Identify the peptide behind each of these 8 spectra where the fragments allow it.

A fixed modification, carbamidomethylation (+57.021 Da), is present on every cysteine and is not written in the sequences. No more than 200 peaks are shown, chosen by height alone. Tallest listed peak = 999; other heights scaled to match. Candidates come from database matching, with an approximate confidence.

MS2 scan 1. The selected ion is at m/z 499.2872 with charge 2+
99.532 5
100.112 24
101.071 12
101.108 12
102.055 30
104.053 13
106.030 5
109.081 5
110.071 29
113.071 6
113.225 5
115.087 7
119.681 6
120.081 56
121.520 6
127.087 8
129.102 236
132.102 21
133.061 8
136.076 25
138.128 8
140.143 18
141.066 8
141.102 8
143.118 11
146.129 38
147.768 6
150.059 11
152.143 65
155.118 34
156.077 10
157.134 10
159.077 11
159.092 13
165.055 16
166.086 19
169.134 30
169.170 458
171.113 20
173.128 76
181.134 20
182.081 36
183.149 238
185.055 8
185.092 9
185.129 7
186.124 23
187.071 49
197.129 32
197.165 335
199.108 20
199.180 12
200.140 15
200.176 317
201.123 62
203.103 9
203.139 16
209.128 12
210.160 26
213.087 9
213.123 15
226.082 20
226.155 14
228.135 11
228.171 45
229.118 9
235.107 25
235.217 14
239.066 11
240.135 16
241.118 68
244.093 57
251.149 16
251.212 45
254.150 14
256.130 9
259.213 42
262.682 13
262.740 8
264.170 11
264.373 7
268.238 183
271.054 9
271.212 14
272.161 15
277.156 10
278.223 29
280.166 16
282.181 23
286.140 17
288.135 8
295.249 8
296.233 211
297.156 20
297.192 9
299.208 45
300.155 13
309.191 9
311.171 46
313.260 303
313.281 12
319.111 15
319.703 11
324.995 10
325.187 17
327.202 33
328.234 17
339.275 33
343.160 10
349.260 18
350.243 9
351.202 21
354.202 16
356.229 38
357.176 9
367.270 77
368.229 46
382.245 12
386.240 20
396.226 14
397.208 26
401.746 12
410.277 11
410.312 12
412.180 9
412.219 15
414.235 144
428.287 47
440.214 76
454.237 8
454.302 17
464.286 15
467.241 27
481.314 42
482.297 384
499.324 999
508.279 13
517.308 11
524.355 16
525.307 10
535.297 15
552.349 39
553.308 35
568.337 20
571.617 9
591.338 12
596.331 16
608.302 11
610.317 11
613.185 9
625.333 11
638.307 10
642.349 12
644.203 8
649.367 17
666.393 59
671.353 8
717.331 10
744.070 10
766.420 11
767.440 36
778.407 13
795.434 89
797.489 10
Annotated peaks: none
Proposed peptides: not identified

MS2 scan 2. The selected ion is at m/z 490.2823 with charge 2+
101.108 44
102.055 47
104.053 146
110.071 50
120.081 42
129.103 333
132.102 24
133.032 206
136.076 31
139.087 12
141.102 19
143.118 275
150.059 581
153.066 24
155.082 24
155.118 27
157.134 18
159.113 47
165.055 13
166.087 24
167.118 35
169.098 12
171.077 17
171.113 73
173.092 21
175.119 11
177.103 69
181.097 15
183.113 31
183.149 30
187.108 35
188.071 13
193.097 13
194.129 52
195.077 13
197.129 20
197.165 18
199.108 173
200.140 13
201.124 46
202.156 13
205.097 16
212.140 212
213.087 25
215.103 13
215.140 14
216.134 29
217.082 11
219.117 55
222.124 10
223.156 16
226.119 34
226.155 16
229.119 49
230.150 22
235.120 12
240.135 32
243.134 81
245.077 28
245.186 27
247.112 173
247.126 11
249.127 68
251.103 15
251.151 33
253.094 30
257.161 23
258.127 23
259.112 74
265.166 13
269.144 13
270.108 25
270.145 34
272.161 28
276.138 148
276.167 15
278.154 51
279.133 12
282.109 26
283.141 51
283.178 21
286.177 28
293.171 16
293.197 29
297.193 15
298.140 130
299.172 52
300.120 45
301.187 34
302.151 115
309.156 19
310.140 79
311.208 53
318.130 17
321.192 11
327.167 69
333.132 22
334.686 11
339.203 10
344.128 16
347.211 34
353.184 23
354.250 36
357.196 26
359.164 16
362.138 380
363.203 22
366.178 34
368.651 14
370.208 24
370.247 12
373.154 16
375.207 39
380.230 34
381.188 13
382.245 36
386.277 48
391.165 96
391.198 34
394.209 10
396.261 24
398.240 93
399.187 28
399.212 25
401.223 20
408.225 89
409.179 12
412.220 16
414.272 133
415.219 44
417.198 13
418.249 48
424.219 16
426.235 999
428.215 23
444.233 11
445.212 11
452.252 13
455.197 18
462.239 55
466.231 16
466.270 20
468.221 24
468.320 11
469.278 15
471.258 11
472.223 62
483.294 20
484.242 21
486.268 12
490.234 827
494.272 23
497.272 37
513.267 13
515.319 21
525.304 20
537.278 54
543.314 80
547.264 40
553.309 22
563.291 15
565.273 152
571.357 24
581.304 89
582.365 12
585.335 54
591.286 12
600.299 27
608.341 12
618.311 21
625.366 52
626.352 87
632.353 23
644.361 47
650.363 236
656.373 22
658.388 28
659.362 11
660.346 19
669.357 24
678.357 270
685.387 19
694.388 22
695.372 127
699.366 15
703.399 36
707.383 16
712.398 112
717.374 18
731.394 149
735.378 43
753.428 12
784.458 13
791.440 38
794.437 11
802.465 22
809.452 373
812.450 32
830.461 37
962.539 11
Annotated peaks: y1 (132.102), y2 (245.186), y3 (382.245), y4 (497.272), y5 (625.366), y6 (712.398), y7 (809.452), b2 (171.113), b5 (483.294), b7 (735.378), y4-H2O++ (240.135), y5-NH3 (608.341), y6-H2O (694.388), y6-NH3 (695.372), y7-H2O (791.440), b5-NH3 (466.270), b7-H2O (717.374), a2 (143.118), a7 (707.383), imm. K (101.108), imm. H (110.071)
Proposed peptides:
1. GLPSKDHIL - 95%
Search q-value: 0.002

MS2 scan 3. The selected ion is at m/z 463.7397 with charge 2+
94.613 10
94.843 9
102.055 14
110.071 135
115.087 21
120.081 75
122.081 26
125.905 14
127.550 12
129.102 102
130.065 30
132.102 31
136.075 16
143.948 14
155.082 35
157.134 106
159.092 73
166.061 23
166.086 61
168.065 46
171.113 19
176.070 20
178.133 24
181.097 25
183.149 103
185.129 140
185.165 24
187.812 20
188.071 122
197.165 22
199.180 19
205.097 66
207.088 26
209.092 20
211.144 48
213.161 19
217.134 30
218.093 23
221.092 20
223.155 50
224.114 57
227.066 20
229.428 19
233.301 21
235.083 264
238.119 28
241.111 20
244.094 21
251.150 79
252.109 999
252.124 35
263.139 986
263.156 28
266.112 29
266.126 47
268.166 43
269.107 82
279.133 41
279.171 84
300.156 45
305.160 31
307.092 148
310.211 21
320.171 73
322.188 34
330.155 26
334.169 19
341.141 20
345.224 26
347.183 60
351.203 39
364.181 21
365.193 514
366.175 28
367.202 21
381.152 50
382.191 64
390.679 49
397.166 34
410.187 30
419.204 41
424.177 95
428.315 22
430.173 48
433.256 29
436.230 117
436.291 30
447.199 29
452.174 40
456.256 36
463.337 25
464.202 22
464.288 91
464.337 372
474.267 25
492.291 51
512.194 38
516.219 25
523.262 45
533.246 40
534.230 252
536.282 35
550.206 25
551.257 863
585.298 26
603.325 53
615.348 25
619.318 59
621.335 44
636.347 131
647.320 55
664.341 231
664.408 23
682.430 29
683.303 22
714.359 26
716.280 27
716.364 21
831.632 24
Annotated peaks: y1 (166.086), y2 (263.139), b2 (252.109), b3 (365.193), b4 (436.230), b5 (551.257), b6 (664.341), b2-NH3 (235.083), b3-H2O (347.183), b4-NH3 (419.204), b5-H2O (533.246), b5-NH3 (534.230), b6-NH3 (647.320), a2 (224.114), a5 (523.262), a6 (636.347), IA-CO internal (157.134), LP-CO internal (183.149), IA internal (185.129), LP internal (211.144), HI-CO internal (223.155), HI internal (251.150), IAD internal (300.156), HIA internal (322.188), imm. H (110.071), imm. F (120.081)
Proposed peptides:
1. NHIADLPF - 95%
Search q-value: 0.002 | Taxon: Caenorhabditis elegans

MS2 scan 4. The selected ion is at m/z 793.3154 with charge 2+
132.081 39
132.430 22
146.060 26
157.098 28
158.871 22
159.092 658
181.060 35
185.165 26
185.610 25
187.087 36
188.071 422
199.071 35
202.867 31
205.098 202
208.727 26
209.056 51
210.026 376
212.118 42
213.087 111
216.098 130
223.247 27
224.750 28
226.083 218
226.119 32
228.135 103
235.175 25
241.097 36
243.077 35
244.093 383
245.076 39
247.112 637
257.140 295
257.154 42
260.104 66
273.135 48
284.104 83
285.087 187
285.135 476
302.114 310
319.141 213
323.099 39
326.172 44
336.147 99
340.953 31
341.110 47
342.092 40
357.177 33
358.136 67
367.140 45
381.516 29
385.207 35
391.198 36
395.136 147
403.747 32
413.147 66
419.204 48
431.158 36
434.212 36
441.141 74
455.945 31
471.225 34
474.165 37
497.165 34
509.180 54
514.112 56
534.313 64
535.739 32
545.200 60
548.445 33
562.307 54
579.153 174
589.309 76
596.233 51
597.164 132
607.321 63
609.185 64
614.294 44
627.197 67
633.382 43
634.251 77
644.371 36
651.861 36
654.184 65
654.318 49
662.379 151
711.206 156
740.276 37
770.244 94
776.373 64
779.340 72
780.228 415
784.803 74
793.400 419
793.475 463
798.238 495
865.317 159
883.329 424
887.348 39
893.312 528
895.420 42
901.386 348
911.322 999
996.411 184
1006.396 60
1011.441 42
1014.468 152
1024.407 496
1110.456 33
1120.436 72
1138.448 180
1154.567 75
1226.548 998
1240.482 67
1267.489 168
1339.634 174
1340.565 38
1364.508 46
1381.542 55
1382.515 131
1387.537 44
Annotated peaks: none
Proposed peptides: no reliable match

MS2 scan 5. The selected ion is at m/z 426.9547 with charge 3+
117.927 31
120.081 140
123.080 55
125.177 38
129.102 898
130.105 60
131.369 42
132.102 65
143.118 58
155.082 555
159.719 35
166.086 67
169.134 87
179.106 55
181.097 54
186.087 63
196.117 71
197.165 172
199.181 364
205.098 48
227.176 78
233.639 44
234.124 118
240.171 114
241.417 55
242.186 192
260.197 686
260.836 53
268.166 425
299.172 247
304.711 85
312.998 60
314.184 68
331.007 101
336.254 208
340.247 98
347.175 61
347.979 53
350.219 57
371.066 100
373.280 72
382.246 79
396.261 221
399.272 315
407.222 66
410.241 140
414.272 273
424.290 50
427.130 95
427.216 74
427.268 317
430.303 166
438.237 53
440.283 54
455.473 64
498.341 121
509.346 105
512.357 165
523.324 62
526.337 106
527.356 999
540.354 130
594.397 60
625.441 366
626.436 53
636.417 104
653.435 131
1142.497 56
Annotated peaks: y1 (132.102), y2 (260.197), y3 (373.280), y4 (430.303), y5 (527.356), b2 (227.176), b5 (540.354), b6 (653.435), y2-H2O (242.186), b3-H2O++ (169.134), b5-NH3 (523.324), a2 (199.181), a5 (512.357), a6 (625.441), PGI internal (268.166), QGI internal (299.172), KQG internal (314.184), PGIK internal (396.261), IKQG internal (427.268)
Proposed peptides:
1. LIKQGIVPGIKL - 99%
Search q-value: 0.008 | Taxon: Caenorhabditis elegans

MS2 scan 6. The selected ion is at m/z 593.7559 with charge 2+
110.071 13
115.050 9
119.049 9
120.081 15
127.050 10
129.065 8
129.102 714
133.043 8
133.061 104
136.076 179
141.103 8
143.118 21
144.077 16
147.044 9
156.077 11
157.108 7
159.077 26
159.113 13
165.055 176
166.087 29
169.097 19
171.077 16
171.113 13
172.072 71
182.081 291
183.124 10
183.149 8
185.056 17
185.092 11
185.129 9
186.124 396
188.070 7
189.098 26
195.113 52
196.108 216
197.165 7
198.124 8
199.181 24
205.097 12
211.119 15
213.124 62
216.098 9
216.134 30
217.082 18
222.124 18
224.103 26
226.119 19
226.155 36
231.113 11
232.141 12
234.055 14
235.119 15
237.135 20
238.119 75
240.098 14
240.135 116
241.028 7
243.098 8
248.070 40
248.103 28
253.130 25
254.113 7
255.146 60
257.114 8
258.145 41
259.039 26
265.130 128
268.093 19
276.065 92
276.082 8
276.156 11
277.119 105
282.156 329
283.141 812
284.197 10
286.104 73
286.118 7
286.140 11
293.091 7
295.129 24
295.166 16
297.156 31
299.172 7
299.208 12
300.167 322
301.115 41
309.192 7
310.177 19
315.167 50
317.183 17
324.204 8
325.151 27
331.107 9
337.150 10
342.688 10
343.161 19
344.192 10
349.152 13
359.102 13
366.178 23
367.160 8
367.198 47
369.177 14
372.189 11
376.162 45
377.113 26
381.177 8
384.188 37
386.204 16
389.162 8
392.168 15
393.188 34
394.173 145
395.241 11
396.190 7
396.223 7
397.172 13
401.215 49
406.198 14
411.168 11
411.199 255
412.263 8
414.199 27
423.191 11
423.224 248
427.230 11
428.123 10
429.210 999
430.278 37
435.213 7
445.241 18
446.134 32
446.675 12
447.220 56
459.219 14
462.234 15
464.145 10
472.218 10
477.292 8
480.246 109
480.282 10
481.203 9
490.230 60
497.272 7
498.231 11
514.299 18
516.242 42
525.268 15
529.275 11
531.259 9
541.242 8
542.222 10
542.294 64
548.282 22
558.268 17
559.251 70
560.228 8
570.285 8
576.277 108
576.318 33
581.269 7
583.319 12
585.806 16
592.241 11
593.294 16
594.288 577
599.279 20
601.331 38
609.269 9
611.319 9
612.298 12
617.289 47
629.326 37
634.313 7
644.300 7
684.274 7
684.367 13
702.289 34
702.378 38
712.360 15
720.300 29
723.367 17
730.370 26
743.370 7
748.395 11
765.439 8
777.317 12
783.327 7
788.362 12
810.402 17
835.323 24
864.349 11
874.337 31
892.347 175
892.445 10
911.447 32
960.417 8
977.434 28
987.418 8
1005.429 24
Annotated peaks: y1 (182.081), y2 (295.166), y6 (723.367), y7 (810.402), y8 (911.447), b2 (276.065), b3 (377.113), b4 (464.145), b6 (720.300), b7 (835.323), b8 (892.347), b8++ (446.675), b9 (1005.429), y8-H2O++ (447.220), b3-H2O (359.102), b4-H2O (446.134), b6-H2O (702.289), b8-H2O (874.337), b9-H2O (987.418), a2 (248.070), a8 (864.349), a9 (977.434), imm. C(cam) (133.043), imm. Y (136.076)
Proposed peptides:
1. DCTSKQDGIY - 90%
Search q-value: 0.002 | Taxon: Caenorhabditis elegans

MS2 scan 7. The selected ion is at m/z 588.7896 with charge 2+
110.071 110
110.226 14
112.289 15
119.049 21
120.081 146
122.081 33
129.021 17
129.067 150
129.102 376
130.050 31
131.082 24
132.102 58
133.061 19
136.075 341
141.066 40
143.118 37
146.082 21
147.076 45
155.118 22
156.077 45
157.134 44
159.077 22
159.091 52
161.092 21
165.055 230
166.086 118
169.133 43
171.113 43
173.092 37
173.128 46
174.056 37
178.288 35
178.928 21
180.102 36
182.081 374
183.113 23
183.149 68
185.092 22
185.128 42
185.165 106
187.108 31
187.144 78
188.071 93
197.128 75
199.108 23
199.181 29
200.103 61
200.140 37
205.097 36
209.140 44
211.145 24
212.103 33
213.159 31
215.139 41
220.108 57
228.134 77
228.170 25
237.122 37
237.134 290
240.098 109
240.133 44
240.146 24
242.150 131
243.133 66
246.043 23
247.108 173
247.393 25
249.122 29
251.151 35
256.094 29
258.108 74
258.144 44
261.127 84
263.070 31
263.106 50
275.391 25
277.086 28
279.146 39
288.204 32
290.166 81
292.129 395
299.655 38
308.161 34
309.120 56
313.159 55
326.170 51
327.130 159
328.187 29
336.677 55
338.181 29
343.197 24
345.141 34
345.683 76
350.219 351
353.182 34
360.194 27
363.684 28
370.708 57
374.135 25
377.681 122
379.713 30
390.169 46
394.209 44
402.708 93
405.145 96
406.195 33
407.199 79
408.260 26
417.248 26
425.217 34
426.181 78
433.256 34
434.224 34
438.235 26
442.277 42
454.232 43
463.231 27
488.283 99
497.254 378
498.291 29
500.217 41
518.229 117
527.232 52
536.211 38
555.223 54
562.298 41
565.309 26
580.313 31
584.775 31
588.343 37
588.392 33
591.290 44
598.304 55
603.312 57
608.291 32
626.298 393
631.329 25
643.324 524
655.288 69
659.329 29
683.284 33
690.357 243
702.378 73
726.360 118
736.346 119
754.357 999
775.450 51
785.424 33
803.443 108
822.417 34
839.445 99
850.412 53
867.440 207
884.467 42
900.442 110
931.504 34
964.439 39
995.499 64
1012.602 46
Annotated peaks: y1 (182.081), b2 (237.134), b3 (350.219), b4 (497.254), b5 (626.298), b6 (754.357), b6++ (377.681), b7 (867.440), b7++ (434.224), b8 (995.499), y2-H2O (292.129), y3-NH3 (406.195), b4-CH4SO (433.256), b5-CH4SO (562.298), b5-H2O (608.291), b6-CH4SO (690.357), b6-H2O (736.346), b7-CH4SO (803.443), b7-NH3 (850.412), b7-H2O++ (425.217), b8-CH4SO (931.504), a2 (209.140), a5 (598.304), a6 (726.360), a7 (839.445), LM[Oxidation]E internal (390.169), M[Oxidation]EQ internal (405.145), LM[Oxidation]EQ internal (518.229), HLM[Oxidation]E internal (527.232), imm. H (110.071), imm. Y (136.075)
Proposed peptides:
1. VHLM[Oxidation]EQLQY - 98%
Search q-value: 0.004 | Taxon: Caenorhabditis elegans

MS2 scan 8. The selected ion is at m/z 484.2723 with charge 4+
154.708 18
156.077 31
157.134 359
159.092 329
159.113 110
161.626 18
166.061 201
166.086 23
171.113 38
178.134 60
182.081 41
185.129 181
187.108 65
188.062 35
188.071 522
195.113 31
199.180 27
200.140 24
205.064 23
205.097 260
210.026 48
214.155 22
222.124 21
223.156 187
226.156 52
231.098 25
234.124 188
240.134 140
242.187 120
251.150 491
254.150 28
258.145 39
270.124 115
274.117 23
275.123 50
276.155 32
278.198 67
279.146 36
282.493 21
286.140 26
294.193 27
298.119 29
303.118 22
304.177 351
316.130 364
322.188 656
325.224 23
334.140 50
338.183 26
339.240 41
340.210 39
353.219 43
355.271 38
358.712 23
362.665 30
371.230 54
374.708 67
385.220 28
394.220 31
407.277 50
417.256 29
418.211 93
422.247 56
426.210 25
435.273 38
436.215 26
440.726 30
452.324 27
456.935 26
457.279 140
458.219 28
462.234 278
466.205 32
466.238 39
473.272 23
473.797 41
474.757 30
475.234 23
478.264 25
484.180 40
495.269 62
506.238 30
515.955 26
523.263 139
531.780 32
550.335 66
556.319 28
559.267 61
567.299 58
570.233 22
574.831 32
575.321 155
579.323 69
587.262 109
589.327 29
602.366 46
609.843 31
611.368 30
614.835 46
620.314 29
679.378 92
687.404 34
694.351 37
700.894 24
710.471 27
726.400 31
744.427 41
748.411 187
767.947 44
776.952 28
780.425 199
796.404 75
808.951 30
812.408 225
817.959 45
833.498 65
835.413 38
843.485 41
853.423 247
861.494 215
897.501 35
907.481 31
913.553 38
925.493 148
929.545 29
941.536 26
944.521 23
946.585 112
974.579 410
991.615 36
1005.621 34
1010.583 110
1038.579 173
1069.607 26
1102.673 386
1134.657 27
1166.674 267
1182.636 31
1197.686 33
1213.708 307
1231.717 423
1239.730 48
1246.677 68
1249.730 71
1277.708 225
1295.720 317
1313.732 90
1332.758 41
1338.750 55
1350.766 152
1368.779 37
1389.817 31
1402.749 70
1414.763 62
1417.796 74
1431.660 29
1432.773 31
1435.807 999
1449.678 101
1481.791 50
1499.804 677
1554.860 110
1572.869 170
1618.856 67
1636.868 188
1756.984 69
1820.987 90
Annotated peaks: y1 (205.097), y2 (334.140), y3 (462.234), y4 (575.321), y7 (913.553), y7++ (457.279), y11 (1402.749), y12 (1499.804), y13 (1636.868), y15 (1820.987), b2 (185.129), b4 (435.273), b11 (1246.677), y2-H2O (316.130), y11-CH4SO (1338.750), y12-CH4SO (1435.807), y12-H2O (1481.791), y13-CH4SO (1572.869), y13-H2O (1618.856), y15-CH4SO (1756.984), b11-H2O++ (614.835), a2 (157.134), a4 (407.277), ALH internal (322.188), PKI internal (339.240), IKE-H2O internal (353.219), KII internal (355.271), IKE internal (371.230), PKII internal (452.324), PGM[Oxidation]R internal (458.219), PGM[Oxidation]RE internal (587.262), imm. W (159.092)
Proposed peptides:
1. IALHPGM[Oxidation]REPKIIKEW - 99%
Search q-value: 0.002 | Taxon: Caenorhabditis elegans

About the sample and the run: The material is from Caenorhabditis elegans. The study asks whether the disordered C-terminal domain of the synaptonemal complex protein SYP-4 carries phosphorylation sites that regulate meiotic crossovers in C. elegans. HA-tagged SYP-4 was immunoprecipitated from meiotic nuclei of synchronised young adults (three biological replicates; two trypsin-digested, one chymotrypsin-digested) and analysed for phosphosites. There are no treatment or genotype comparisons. The proteins underwent chymotrypsin digestion.